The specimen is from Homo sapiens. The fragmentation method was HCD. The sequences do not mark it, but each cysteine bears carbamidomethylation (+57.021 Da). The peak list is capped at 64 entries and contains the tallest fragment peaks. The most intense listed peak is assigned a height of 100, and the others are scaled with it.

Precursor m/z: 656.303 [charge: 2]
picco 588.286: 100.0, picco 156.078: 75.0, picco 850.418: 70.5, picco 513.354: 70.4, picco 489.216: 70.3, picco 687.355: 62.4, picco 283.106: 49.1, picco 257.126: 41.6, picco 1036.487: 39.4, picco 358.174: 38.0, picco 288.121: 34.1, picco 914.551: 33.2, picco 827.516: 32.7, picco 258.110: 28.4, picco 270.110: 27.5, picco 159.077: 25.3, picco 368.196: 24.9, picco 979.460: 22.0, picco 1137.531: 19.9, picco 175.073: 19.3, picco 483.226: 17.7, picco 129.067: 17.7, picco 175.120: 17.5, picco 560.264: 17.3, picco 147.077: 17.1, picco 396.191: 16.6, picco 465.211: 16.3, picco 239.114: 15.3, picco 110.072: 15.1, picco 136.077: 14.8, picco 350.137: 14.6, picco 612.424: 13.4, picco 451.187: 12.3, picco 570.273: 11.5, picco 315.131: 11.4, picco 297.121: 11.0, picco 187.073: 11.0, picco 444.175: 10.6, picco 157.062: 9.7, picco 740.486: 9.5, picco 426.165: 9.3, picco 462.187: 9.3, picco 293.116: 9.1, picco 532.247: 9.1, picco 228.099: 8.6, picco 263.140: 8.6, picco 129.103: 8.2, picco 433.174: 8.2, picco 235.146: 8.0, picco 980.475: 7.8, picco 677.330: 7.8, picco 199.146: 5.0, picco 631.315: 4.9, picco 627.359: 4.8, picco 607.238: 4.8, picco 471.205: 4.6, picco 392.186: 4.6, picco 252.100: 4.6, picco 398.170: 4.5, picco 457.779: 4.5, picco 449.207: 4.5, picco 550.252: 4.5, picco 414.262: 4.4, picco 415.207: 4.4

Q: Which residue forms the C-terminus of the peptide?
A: H (histidine).

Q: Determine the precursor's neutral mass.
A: 1310.591 Da [(m/z − 1.00728) × 2].

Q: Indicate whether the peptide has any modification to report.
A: No modification to report.

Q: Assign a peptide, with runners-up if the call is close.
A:
1) SSTGEYVVMTTH (99%)

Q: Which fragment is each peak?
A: 110.072 = imm H; 136.077 = imm Y; 147.077 = a2; 156.078 = y1; 157.062 = b2-H2O; 159.077 = TG internal; 175.073 = b2; 187.073 = GE internal; 199.146 = VV internal; 235.146 = YV-CO internal; 239.114 = y2-H2O; 257.126 = y2; 258.110 = b3-H2O; 263.140 = YV internal; 270.110 = TGE-H2O internal; 288.121 = TGE internal; 293.116 = EY internal; 315.131 = b4-H2O; 350.137 = GEY internal; 358.174 = y3; 392.186 = EYV internal; 444.175 = b5-H2O; 449.207 = GEYV internal; 451.187 = TGEY internal; 462.187 = b5; 471.205 = y4-H2O; 489.216 = y4; 560.264 = y10-H2O++; 570.273 = y5-H2O; 588.286 = y5; 607.238 = b6-H2O; 687.355 = y6; 850.418 = y7; 979.460 = y8; 1036.487 = y9; 1137.531 = y10

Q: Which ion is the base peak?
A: mz=588.286; ion=y5; description=the last 5 residues (VMTTH), charge 1+

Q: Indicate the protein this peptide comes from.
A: Gamma-aminobutyric acid receptor subunit alpha-1 (GABRA1, P14867), residues 232 to 243; the same sequence is also encoded elsewhere (other genes: 1).